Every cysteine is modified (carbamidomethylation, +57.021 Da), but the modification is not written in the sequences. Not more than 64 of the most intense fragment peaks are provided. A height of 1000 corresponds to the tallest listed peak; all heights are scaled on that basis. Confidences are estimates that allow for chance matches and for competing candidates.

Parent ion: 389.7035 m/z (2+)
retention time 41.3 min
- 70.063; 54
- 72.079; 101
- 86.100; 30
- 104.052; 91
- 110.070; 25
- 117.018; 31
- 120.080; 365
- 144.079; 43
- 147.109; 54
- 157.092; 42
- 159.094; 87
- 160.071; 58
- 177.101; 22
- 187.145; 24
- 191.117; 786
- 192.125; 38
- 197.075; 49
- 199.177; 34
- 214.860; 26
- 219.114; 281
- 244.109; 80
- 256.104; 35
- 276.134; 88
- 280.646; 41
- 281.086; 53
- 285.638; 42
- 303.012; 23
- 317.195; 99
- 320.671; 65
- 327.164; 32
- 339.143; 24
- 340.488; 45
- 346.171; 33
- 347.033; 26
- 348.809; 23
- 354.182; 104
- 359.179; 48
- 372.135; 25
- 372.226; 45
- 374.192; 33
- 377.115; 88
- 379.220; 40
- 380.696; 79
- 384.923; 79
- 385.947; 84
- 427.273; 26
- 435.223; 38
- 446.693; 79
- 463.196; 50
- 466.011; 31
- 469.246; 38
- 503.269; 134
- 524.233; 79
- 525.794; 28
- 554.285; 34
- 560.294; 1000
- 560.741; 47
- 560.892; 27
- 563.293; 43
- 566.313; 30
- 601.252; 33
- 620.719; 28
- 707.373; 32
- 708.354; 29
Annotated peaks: 120.080 [Imm-F]; 159.094 [Imm-W]; 191.117 [a2]; 219.114 [b2]; 244.109 [int. GW]; 276.134 [b3]; 280.646 [y5^2]; 317.195 [y3]; 354.182 [y6^2]; 380.696 [precursor-H2O^2]; 503.269 [y4]; 560.294 [y5]; 707.373 [y6]
Match: AFGWAAR (confidence 0.75) / another sequence or form (confidence 0.25)
Observed mass: 777.392 Da

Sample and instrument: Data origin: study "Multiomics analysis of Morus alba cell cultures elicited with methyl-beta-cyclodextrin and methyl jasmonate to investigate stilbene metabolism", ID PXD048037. Species of origin: Morus alba. Cleaved with trypsin. Instrument: 6550 iFunnel Q-TOF LC/MS, CID.